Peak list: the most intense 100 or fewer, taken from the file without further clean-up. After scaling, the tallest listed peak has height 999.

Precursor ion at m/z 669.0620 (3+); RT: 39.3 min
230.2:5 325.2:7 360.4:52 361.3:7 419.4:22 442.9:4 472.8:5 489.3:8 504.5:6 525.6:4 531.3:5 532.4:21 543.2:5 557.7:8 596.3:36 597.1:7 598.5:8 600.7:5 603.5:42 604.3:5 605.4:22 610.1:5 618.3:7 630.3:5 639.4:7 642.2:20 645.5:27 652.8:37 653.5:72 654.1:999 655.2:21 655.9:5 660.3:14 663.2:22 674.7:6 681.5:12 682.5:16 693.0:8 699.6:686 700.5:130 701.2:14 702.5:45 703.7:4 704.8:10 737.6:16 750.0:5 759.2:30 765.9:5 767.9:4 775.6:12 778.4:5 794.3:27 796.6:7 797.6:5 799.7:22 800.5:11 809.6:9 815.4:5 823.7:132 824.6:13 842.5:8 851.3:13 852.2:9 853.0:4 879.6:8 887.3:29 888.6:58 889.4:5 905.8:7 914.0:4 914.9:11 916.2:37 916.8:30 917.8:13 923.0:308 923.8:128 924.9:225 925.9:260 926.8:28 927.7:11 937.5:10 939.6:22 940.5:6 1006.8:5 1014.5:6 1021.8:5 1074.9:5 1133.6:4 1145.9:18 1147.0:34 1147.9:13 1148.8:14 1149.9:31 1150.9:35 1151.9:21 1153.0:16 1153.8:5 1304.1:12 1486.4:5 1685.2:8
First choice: (+304.21)-NIAVGK(+304.21)DPLEGQR - 99%
Calculated monoisotopic mass: 2004.1613 Da; Error: +1.4 ppm; Matched intensity: 53%; Bonds covered: 8 of 12; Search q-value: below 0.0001
Fragment matches:
m/z 654.1: b7^2
m/z 699.6: y6
m/z 823.7: b10^2
m/z 700.5: y6 13C
m/z 360.4: y3
m/z 603.5: b3
m/z 916.2: b12^2
m/z 652.8: y9^2
m/z 759.2: b9^2
m/z 794.3: y12^2
m/z 663.2: parent-H2O^3
m/z 419.4: b1
m/z 532.4: b2
m/z 361.3: y3 13C

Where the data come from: Organism: Homo sapiens. Conditions of this sample: strain: Ramos; material: cells. The proteins were cleaved with trypsin. The technique used to fragment the peptides was CID. The fragment scans are low resolution (about ±0.5 m/z).